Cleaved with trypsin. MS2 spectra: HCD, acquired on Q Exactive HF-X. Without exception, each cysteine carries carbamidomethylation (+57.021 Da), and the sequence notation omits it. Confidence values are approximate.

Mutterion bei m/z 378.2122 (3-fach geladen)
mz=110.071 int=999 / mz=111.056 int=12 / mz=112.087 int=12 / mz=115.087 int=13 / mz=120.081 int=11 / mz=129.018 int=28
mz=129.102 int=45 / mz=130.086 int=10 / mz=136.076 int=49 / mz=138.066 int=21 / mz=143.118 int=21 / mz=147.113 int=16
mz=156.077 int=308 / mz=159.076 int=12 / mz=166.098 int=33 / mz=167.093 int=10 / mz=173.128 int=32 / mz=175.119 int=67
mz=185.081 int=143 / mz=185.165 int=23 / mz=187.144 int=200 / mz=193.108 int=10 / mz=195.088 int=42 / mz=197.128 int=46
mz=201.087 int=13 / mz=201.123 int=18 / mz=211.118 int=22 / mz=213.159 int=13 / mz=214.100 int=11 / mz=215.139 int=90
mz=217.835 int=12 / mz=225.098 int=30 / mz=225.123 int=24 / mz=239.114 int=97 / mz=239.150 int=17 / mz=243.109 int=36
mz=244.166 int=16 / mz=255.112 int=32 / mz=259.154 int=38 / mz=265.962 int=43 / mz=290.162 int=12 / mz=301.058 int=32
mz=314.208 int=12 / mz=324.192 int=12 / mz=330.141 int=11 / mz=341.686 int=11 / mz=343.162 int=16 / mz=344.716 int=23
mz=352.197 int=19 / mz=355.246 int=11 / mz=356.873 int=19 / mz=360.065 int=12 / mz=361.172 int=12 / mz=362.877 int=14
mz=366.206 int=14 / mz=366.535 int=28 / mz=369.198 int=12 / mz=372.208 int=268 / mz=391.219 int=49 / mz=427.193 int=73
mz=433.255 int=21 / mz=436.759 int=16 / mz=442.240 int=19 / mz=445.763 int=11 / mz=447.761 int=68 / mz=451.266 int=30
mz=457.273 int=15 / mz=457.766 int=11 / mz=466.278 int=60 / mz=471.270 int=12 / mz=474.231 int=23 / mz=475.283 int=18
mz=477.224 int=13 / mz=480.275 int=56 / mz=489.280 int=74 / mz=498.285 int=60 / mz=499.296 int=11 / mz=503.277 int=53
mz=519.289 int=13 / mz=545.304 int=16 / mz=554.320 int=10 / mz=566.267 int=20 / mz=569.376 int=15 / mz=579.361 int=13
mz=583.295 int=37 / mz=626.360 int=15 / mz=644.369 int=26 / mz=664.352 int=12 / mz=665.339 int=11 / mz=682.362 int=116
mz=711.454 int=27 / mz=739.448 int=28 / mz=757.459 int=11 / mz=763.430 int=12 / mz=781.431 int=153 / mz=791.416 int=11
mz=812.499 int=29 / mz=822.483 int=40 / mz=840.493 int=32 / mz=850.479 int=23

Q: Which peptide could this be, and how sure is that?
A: HTLVVRPSSH
Confidence in the match: confident, 99%

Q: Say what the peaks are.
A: H immonium (110.071) | b2-H2O(2+) (111.056) | R-NH3 immonium (112.087) | y1-H2O (138.066) | y1 (156.077) | int(LV-CO) (185.165) | int(TL-CO) (187.144) | int(TL-H2O) (197.128) | a2 (211.118) | int(LV) (213.159) | y4(2+) (214.100) | int(TL) (215.139) | y2-H2O (225.098) | b2 (239.114) | y2 (243.109) | int(TLV) (314.208) | y3 (330.141) | y6(2+) (341.686) | b6-H2O(2+) (344.716) | b3 (352.197) | int(VVR) (355.246) | precursor-H2O(3+) (372.208) | y7(2+) (391.219) | y4 (427.193) | b4-H2O (433.255) | b8-H2O(2+) (436.759) | b8(2+) (445.763) | y8(2+) (447.761) | b4 (451.266) | b9-H2O(2+) (480.275) | b9(2+) (489.280) | y9(2+) (498.285) | y5-NH3 (566.267) | y5 (583.295) | y6-H2O (664.352) | y6-NH3 (665.339) | y6 (682.362) | y7 (781.431)

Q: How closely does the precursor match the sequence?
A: Expected m/z 378.2122; deviation -0.1 ppm.

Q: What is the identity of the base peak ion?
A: Ion H immonium is the peak at m/z 110.071: the immonium ion of histidine.